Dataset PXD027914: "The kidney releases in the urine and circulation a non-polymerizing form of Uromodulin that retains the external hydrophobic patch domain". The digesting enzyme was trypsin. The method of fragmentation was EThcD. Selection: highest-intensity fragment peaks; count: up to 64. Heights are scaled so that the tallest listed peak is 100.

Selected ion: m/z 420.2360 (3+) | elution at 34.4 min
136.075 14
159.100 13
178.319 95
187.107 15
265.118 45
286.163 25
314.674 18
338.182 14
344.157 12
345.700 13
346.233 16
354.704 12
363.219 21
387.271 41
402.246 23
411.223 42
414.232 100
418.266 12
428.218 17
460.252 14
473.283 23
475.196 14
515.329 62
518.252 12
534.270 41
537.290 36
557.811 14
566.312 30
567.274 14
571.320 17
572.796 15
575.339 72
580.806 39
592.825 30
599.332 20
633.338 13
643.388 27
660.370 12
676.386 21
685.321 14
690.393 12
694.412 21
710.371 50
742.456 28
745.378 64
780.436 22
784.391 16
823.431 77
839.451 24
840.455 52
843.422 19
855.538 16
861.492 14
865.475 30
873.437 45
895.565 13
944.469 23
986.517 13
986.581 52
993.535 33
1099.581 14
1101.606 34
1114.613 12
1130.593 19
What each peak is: y4 = 534.270, y5 +V = 633.338, z1 +R = 159.100, z4 +LMD = 518.252, z6 +QV = 745.378, z7 +Q = 873.437, z8 +I = 986.517, z9 +K = 1114.613, z9^2+ = 557.811, b6^2+ = 363.219, c3 +QKI = 387.271, c4 +Q = 515.329, c5 +Q = 643.388, c6 +V = 742.456, c7 +L = 855.538, c8 +M = 986.581, c9 +D = 1101.606, b6-NH3^2+ = 354.704, parent-H2O^3+ = 414.232
Sequence: QKIQQVLMDR - 99%
Modifications: none
Formula: C53H95N17O16S
Calculated monoisotopic mass: 1257.6863 Da
Error: -0.1 ppm
Backbone bonds with an ion: 9 of 9
Measured neutral mass: 1257.686 Da
Residues whose order the peaks leave open: none